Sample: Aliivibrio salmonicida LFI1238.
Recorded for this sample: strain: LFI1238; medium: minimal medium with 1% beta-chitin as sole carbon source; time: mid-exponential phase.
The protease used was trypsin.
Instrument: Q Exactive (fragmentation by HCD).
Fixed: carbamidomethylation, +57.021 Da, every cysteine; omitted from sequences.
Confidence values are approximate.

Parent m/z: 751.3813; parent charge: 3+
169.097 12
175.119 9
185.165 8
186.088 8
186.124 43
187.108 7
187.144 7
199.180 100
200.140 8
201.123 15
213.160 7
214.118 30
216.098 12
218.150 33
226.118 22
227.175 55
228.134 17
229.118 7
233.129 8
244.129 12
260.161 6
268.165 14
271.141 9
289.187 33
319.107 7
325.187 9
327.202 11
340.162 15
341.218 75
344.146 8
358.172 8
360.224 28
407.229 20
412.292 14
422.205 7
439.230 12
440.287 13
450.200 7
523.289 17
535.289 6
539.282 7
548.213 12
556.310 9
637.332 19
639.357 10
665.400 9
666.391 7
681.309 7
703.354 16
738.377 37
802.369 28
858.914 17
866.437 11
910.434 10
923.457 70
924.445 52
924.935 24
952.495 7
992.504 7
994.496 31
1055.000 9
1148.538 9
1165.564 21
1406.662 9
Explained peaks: y2 +AK 218.150; y3 +A 289.187; y4 +A 360.224; y5 +Y 523.289; y6 +N 637.332; y7 +T 738.377; y8 +Q 866.437; y9 +G 923.457; y10 +A 994.496; y12 +GN 1165.564; b2 +II 227.175; b3 +N 341.218; b4 +V 440.287; y2-H2O 200.140; y2-NH3 201.123; y12-NH3 1148.538; y15-CH4SO 1406.662; b7-H2O 665.400; a2 199.180; a4 412.292; SV-H2O internal 169.097; NA internal 186.088; NV-CO internal 186.124; SV internal 187.108; NV internal 214.118; TN internal 216.098; VGS-H2O internal 226.118; IN internal 228.134; VGS internal 244.129; NVG internal 271.141; M[Oxidation]GN internal 319.107; INV internal 327.202; NVGS internal 358.172; TNYA internal 450.200
Hits:
1) IINVGSVVGTM[Oxidation]GNAGQTNYAAAK 99%
Modified residues: oxidation on M11
Chemical formula: C95H158N28O33S
Cleavages seen: 13 of 22
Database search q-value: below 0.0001
Source protein: 3-oxoacyl-[acyl-carrier-protein] reductase (fabG, B6EJ00)
Residues: 134-156
Neutral mass: 2251.122 Da